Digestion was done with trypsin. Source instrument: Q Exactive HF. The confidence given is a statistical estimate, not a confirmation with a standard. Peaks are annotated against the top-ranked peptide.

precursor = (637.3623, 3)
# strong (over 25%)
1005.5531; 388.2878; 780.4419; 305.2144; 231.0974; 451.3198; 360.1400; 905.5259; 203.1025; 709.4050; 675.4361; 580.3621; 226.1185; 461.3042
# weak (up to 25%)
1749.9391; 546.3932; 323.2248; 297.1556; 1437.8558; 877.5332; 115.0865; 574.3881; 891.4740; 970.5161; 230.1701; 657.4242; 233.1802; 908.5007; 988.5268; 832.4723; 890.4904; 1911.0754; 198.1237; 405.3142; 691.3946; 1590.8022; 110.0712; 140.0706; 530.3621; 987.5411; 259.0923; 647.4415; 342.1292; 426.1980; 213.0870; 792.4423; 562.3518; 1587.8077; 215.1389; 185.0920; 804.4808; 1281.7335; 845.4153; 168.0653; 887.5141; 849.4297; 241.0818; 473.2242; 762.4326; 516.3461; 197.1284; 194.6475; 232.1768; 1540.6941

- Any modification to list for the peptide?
  Yes, the peptide has a TMTpro tag on K5 and a TMTpro tag on K11.

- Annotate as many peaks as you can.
  451.3198  y1 +K(tmtpro)
580.3621  y2 +E
709.4050  y3 +E
780.4419  y4 +A
908.5007  y5 +Q
1005.5531  y6 +P
1437.8558  y7 +K(tmtpro)
231.0974  b2 +TE
360.1400  b3 +E
473.2242  b4 +L
905.5259  b5 +K(tmtpro)
562.3518  y2-18
691.3946  y3-18
762.4326  y4-18
890.4904  y5-18
891.4740  y5-17
987.5411  y6-18
988.5268  y6-17
213.0870  b2-18
342.1292  b3-18
887.5141  b5-18
203.1025  a2
877.5332  a5
198.1237  int(PQ-28)
226.1185  int(PQ)
241.0818  int(EE-18)
259.0923  int(EE)
297.1556  int(PQA)
426.1980  int(PQAE)
530.3621  int(K(tmtpro)P)
546.3932  int(LK(tmtpro))
657.4242  int(ELK(tmtpro)-18)
675.4361  int(ELK(tmtpro))
804.4808  int(EELK(tmtpro))
305.2144  intact tag

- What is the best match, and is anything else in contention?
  {"TEELK(tmtpro)PQAEEK(tmtpro)": "99%"}